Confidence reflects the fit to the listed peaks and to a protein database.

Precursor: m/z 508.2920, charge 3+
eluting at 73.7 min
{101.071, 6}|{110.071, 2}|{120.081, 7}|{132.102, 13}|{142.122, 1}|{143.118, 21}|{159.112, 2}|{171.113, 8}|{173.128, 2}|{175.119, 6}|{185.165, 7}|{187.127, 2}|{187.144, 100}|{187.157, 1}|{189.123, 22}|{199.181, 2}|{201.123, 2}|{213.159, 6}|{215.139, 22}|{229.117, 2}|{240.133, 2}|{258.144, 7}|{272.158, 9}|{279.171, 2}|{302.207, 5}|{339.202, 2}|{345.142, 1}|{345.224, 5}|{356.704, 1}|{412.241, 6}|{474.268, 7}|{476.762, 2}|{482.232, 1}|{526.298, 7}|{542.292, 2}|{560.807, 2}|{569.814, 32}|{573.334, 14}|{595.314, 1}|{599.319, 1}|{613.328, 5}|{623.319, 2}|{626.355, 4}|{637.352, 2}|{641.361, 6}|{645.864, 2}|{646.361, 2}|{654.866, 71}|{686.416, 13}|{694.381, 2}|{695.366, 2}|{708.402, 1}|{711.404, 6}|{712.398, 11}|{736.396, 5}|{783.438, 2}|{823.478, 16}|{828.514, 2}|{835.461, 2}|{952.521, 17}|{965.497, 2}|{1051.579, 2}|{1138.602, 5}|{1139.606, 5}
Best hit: TLGISVEHLVEGLR (99%)
Explained intensity: 76%
Bond coverage: 12 of 13
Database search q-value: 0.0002
Protein: Secretoglobin family 3A member 2 (SCGB3A2, Q96PL1)
Residues: 55-68
Observed mass: 1521.854 Da
Stretches of unproven order: G12-L13
Identified fragments:
187.14 a2
654.87 y12++
569.81 y10++
215.14 b2
143.12 int(LG-CO)
952.52 y8
823.48 y7
573.33 y5
686.42 y6
272.16 b3
171.11 int(LG)
474.27 y4
185.17 int(LV-CO)
526.30 y9++
258.14 int(GIS)
213.16 int(LV)
711.40 y13++
412.24 y7++
175.12 y1
345.22 y3
626.36 y11++
1051.58 y9
240.13 int(GIS-H2O)
560.81 y10-H2O++
229.12 int(VE)
476.76 y8++
646.36 y12-NH3++
201.12 int(IS)
173.13 int(IS-CO)
110.07 imm(H)
645.86 y12-H2O++

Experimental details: Species of origin: Homo sapiens. Sample details: material: tracheal aspirate; clinical group: intubated premature infant with lung injury. The digestion used trypsin. Fragmentation by HCD; spectra measured on Q Exactive.